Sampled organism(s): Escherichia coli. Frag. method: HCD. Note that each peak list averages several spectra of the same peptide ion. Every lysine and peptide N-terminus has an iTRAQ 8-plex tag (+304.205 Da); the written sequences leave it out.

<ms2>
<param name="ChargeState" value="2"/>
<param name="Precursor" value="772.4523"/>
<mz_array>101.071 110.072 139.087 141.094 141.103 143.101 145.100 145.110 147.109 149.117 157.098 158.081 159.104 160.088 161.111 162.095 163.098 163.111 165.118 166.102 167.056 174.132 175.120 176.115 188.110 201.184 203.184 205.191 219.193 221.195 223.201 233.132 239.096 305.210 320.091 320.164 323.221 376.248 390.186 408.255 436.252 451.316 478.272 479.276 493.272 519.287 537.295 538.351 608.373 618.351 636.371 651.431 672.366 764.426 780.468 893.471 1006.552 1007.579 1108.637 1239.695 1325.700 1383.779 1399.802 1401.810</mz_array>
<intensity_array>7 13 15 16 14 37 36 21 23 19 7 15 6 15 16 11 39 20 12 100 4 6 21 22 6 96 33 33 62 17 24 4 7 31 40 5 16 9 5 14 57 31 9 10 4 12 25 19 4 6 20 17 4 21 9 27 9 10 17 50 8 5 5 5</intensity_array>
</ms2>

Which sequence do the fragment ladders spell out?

Precursor m/z 772.4523 at 2+ works out to 1542.890 Da neutral mass.

From the C-terminus, the y series, with water plus one proton (19.018) as its origin:
y1 451.316: +432.298 = K(+304.21)
y2 538.351: +87.035 = S
y3 651.431: +113.080 = L/I
y4 780.468: +129.037 = E
y6 1007.579: +227.111 = possibly L/I + N, or Q + V
y7 1108.637: +101.058 = T
Step from the last y ion to MH+: 435.26 = M with the terminal +304.21

The b ions, taken from the N-terminus, build up from a proton (1.007):
b1 436.252: +435.245 = M with the terminal +304.21
b2 537.295: +101.043 = T
b3 636.371: +99.076 = V
b4 764.426: +128.055 = Q
b5 893.471: +129.045 = E
b6 1006.552: +113.081 = L/I
Difference between MH+ less water and the last b ion: 519.33 = possibly K(+304.21) + S

MTVQELSK is the matched peptide, and its calculated mass is 1542.890 Da. The ladders do not distinguish L from I.

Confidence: secure, 99%
Explained peaks: 101.07 [immonium Q], 305.21 [whole tag], 408.26 [a_1], 436.25 [b_1], 451.32 [y_1], 519.29 [b_2-H2O], 537.30 [b_2], 538.35 [y_2], 608.37 [a_3], 618.35 [b_3-H2O], 636.37 [b_3], 651.43 [y_3], 764.43 [b_4], 780.47 [y_4], 893.47 [b_5], 1006.55 [b_6], 1007.58 [y_6], 1108.64 [y_7]